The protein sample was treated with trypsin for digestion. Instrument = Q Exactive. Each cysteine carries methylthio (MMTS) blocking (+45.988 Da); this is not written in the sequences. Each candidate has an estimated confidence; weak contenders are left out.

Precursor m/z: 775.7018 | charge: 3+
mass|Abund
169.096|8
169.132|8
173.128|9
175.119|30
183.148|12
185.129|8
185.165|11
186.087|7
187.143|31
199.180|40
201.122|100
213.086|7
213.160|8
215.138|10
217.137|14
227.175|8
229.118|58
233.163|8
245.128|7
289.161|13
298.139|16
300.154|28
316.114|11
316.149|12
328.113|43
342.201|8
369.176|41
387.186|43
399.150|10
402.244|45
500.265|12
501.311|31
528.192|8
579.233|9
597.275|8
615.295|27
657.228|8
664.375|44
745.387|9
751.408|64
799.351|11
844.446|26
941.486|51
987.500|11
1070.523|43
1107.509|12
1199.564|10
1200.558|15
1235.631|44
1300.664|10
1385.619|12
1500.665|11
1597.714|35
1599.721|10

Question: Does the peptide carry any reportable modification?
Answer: Yes. What should be reported: oxidation to kynurenine on W14.

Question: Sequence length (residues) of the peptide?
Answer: 20 residues long.

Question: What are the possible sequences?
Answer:
  DLSALDLPDDAEEW[Trp->Kynurenin]SYVLNR - probable, 90%

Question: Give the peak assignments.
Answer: 201.12 is a2+ | 751.41 is y6+ | 229.12 is b2+ | 941.49 is y7+ | 402.24 is y3+ | 664.38 is y5+ | 328.11 is int. PDD | 387.19 is b4+ | 1070.52 is y8+ | 369.18 is b4-H2O+ | 1597.71 is y13+ | 501.31 is y4+ | 175.12 is y1+ | 300.15 is int. ALD | 615.30 is b6+ | 298.14 is b3-H2O+ | 1200.56 is y9+ 13C | 289.16 is y2+ | 316.15 is b3+ | 500.27 is b5+ | 1385.62 is y11+ | 185.17 is int. VL-CO | 799.35 is y13++ | 316.11 is int. DAE | 1500.67 is y12+ | 1199.56 is y9+ | 399.15 is int. PDDA | 342.20 is int. LDL | 528.19 is int. PDDAE | 185.13 is int. AL | 213.16 is int. VL | 213.09 is int. PD

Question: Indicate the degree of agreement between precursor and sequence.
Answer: +1.2 ppm, based on a calculated m/z of 775.7009.

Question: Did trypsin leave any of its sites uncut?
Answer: No.